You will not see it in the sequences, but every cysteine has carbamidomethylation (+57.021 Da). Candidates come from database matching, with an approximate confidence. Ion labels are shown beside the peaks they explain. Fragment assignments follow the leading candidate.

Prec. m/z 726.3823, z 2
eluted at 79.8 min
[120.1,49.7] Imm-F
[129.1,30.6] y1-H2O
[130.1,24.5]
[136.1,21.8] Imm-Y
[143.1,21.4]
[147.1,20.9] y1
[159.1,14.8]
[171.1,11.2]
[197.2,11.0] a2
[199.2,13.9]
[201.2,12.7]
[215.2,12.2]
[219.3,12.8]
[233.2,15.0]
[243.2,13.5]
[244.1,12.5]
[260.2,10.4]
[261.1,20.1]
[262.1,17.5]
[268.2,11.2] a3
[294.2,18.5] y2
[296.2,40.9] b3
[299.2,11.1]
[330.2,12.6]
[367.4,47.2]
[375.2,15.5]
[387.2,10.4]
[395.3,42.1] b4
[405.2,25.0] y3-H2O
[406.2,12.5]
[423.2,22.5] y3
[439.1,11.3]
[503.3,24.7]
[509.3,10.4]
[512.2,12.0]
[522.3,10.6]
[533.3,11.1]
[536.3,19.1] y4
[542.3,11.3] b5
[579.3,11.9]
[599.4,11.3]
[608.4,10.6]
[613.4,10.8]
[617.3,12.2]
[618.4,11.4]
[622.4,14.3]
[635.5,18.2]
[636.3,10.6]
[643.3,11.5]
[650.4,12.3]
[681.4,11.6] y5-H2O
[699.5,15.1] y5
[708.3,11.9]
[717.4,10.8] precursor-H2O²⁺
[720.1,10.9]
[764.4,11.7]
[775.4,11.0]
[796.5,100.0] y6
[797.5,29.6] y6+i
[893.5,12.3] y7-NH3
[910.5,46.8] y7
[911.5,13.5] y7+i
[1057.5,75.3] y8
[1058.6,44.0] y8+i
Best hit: [Gln->pyro-Glu]-QIAVFNPYIEFK
Assignment confidence: very high
Could also be: none
Formula: C72H102N14O18
Monoisotopic mass: 1450.7497 Da
Precursor error: +0.3 ppm
Backbone bonds with an ion: 9 of 11
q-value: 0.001
From protein: EF-hand domain-containing protein (A0A913XUA2)
Residues: 27-38
Organism: Exaiptasia diaphana
Neutral mass: 1450.750 Da

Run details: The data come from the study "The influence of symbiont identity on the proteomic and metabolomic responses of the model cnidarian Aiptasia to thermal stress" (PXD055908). Sampled organism(s): Exaiptasia diaphana. Recorded for this sample: material: host tissue fraction (symbionts removed). Protease: trypsin. The peptide ions were fragmented by HCD; the mass spectrometer was Orbitrap Fusion Lumos. Fragment m/z values are accurate only to about 0.5.